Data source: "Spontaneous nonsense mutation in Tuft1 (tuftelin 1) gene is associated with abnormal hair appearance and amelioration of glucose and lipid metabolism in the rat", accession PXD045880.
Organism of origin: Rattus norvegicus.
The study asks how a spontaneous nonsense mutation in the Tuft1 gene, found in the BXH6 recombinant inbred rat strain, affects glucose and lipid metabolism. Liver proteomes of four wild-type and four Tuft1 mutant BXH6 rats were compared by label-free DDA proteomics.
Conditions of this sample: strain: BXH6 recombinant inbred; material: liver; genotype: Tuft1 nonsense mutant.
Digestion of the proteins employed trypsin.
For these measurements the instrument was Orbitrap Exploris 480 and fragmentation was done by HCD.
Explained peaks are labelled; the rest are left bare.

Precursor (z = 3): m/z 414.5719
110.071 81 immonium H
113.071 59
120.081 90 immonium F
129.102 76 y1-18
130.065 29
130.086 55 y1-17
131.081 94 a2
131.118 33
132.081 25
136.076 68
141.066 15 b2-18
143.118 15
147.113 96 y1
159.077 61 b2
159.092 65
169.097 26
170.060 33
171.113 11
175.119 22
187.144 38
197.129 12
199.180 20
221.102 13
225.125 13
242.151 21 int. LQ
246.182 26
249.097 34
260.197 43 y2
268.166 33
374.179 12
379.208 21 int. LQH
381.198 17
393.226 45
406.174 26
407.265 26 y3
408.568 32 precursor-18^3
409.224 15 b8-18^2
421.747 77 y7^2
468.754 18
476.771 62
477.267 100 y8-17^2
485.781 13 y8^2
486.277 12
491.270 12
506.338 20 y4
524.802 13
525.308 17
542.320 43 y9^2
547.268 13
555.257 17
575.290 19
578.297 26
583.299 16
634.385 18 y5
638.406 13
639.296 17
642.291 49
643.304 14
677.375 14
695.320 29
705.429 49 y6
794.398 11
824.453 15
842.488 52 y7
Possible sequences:
  GTLQHAQVFLK	99%
Formula: C57H92N16O15
Intensity explained: 51%
Backbone bonds with an ion: 9 of 10
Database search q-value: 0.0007
Source protein: Cystathionine gamma-lyase (Cth, P18757)
Taxon: Rattus norvegicus
Neutral mass: 1240.694 Da
Order taken from the database: G1-T2